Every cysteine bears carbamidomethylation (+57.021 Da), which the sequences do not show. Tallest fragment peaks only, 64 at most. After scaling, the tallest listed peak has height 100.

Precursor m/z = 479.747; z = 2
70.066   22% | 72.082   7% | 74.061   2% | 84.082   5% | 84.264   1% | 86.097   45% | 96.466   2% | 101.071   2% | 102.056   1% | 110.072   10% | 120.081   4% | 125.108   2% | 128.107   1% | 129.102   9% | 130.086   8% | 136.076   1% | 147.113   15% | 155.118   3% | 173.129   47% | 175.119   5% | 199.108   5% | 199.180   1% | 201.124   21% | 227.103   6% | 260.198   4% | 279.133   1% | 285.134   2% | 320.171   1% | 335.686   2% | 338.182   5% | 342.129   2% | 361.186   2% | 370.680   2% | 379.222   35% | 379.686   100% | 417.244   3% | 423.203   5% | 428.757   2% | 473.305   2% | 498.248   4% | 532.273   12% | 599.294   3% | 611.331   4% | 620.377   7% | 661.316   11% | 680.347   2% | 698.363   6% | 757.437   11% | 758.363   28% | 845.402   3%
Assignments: 379.686 y6++, 173.129 a2+, 86.097 imm. L/I, 758.363 y6+, 70.066 imm. P, 201.124 b2+, 532.273 y4+, 661.316 y5+, 227.103 int. PE, 423.203 y7++, 199.108 int. PE-CO, 175.119 y1+, 845.402 y7+, 417.244 y3+, 370.680 y6-H2O++, 342.129 int. PED, 102.056 imm. E
Top hit: LSPEDIER
Assignment confidence: 99%
Molecular formula: C40H67N11O16
Calculated monoisotopic mass: 957.4767 Da
Intensity explained: 66%
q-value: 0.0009
Order taken from the database: I6-E7

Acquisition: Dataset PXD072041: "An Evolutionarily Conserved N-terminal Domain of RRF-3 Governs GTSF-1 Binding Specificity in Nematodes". Species listed for the study: Caenorhabditis briggsae and Pristionchus pacificus. Sample conditions: material: whole animals (gravid adults); genotype: wild type; treatment: IgG control (rabbit IgG); time: adult; extract: immunoprecipitation. The protease here was trypsin. The instrument was Q Exactive Plus, and the fragmentation method was HCD.